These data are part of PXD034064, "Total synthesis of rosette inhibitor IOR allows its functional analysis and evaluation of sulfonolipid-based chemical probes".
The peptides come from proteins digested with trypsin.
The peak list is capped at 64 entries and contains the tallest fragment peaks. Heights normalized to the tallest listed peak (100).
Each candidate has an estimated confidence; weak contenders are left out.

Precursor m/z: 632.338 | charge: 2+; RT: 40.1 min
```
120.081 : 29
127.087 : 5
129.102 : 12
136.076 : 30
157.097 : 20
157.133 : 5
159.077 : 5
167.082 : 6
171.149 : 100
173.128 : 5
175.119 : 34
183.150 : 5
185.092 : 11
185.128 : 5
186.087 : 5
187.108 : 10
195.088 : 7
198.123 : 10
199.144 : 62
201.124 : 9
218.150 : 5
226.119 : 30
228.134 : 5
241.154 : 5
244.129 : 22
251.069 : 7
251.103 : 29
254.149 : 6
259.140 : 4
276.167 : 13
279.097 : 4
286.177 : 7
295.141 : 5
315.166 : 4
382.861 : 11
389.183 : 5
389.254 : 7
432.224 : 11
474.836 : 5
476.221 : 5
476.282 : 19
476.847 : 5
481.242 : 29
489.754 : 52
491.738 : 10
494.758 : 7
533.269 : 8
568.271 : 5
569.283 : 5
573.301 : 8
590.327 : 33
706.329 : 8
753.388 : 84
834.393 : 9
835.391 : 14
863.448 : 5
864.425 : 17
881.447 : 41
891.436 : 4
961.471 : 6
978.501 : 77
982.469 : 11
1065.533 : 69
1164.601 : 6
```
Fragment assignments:
m/z 175.12: y1
m/z 276.17: y2
m/z 389.25: y3
m/z 476.28: y4
m/z 590.33: y5
m/z 753.39: y6
m/z 881.45: y7
m/z 978.50: y8
m/z 489.75: y8^2+
m/z 1065.53: y9
m/z 533.27: y9^2+
m/z 1164.60: y10
m/z 199.14: b2
m/z 286.18: b3
m/z 259.14: y2-NH3
m/z 573.30: y5-NH3
m/z 864.43: y7-NH3
m/z 432.22: y7-H2O^2+
m/z 961.47: y8-NH3
m/z 481.24: y8-NH3^2+
m/z 171.15: a2
m/z 157.10: int(SP-CO)
m/z 167.08: int(SP-H2O)
m/z 173.13: int(SI-CO)
m/z 185.09: int(SP)
m/z 187.11: int(VS)
m/z 198.12: int(PQ-CO)
m/z 201.12: int(SI)
m/z 226.12: int(PQ)
m/z 315.17: int(NSI)
m/z 389.18: int(PQY)
m/z 136.08: imm Y
Peptide: VVSPQYNSITR (prob. 99%)
Modified residues: none
Formula: C55H90N16O18
Monoisotopic mass: 1262.6619 Da
Intensity explained: 75%
Cleavages seen: 10 of 10
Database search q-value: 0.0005
Protein match: Glutamate--tRNA ligase (gltX, A0A918PR85)
Position in protein: 127-137
Species: Echinicola pacifica
Neutral mass: 1262.661 Da
Residues the ladder does not order: none